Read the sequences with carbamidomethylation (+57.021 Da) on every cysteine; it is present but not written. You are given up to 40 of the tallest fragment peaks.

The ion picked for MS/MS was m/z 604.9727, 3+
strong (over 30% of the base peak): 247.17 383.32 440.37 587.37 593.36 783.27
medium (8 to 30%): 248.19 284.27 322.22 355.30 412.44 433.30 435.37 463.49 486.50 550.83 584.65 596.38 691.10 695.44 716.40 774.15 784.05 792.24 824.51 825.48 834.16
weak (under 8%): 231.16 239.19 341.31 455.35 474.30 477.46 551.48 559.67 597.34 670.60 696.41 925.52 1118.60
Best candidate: VMSGVLEATTEVYNATK
Probability correct: 99%
Alternative assignments: none close
PTMs: none; Calculated mass: 1811.8975 Da; Precursor mass error: -0.7 ppm; Intensity explained: 45%; Bonds covered: 11 of 16; Measured neutral mass: 1811.896 Da; Stretches of unproven order: V1-M2, S3-V5, A8-T9, N14-A15
Fragment annotation: 248.19 is y2, 433.30 is y4, 596.38 is y5, 695.44 is y6, 824.51 is y7, 925.52 is y8, 463.49 is y8++, 670.60 is y12++, 792.24 is y15++, 474.30 is b5, 587.37 is b6, 716.40 is b7, 1118.60 is b11, 691.10 is b13++, 783.27 is b15++, 834.16 is b16++, 486.50 is b10-H2O++, 550.83 is b11-H2O++, 597.34 is y5 M+1, 696.41 is y6 M+1, 825.48 is y7 M+1

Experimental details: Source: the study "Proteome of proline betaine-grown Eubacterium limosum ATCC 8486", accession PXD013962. The biological material was derived from Eubacterium limosum. Sample details: strain: ATCC 8486; material: cells; medium: defined medium with 50 mM proline betaine; treatment: growth substrate proline betaine. Proteins were subjected to digestion with trypsin. Mass spectrometer used: Orbitrap Fusion. Low-resolution MS/MS; allow 0.5 m/z on fragment masses.